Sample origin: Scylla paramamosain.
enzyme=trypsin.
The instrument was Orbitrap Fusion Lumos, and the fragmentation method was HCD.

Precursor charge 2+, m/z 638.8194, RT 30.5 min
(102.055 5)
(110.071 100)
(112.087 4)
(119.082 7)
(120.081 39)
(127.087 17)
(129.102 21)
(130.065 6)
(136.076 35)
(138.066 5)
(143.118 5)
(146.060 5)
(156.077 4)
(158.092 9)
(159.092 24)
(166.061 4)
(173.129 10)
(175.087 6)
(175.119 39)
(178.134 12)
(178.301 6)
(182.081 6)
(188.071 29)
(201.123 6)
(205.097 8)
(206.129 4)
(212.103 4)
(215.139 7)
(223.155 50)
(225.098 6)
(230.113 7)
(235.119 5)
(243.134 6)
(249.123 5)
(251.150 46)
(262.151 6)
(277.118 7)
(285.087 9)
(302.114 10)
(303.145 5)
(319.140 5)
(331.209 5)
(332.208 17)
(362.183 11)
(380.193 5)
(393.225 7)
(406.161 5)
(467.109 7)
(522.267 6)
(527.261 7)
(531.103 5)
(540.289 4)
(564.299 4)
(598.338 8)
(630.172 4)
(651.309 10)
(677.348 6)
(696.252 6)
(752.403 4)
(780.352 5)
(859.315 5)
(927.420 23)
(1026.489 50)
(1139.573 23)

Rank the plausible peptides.
1. HLVFEEEFAR (confidence 99%)

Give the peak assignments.
imm(H): 110.071
y8: 1026.489
a2: 223.155
b2: 251.150
imm(F): 120.081
y1: 175.119
y7: 927.420
y9: 1139.573
b3-H2O: 332.208
y5: 651.309
y1-NH3: 158.092
internal-FE: 277.118
y3: 393.225
y4: 522.267
y6: 780.352
imm(E): 102.055
internal-FE-CO: 249.123
internal-FEE: 406.161
imm(R-NH3): 112.087

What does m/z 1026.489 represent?
m/z 1026.489 represents y8, namely the last 8 residues (VFEEEFAR), charge 1+.

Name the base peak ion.
m/z 110.071, ion imm(H), the immonium ion of histidine.

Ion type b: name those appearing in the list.
b2.

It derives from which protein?
Eukaryotic translation initiation factor 3 subunit I (O3P69_009502, A0AAW0SVH6), residues 275 to 284.